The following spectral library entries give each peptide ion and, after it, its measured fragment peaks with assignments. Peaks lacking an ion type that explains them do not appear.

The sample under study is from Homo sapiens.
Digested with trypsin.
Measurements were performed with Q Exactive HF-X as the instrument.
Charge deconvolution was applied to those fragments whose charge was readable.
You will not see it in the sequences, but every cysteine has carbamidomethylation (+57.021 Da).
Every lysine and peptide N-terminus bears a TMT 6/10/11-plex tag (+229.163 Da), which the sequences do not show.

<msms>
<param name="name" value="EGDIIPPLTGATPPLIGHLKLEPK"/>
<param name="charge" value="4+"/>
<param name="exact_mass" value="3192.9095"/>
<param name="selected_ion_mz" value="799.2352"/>
<ms2>
  <pt MZ="102.055" i="64" label="immonium E"/>
  <pt MZ="110.072" i="176" label="immonium H"/>
  <pt MZ="183.150" i="103" label="int. IP-CO"/>
  <pt MZ="195.114" i="87" label="int. PP"/>
  <pt MZ="211.145" i="94" label="int. IP"/>
  <pt MZ="229.119" i="58" label="int. DI"/>
  <pt MZ="230.114" i="56" label="int. TGA"/>
  <pt MZ="230.171" i="536" label="cleaved tag"/>
  <pt MZ="308.198" i="260" label="int. IPP"/>
  <pt MZ="376.277" i="151" label="y1"/>
  <pt MZ="409.246" i="96" label="int. PPLT"/>
  <pt MZ="473.330" i="476" label="y2"/>
  <pt MZ="531.263" i="701" label="b3"/>
  <pt MZ="537.306" i="72" label="int. PPLTGA"/>
  <pt MZ="616.354" i="53" label="a4"/>
  <pt MZ="644.348" i="649" label="b4"/>
  <pt MZ="715.458" i="59" label="y4"/>
  <pt MZ="729.437" i="177" label="a5"/>
  <pt MZ="757.433" i="999" label="b5"/>
  <pt MZ="854.486" i="92" label="b6"/>
  <pt MZ="1072.717" i="96" label="y5"/>
  <pt MZ="1185.804" i="116" label="y6"/>
  <pt MZ="1322.862" i="99" label="y7"/>
  <pt MZ="1379.882" i="236" label="y8"/>
  <pt MZ="1492.969" i="98" label="y9"/>
  <pt MZ="1703.106" i="354" label="y11"/>
  <pt MZ="1800.159" i="922" label="y12"/>
  <pt MZ="2437.509" i="91" label="y19"/>
</ms2>
</msms>
Certainty: firm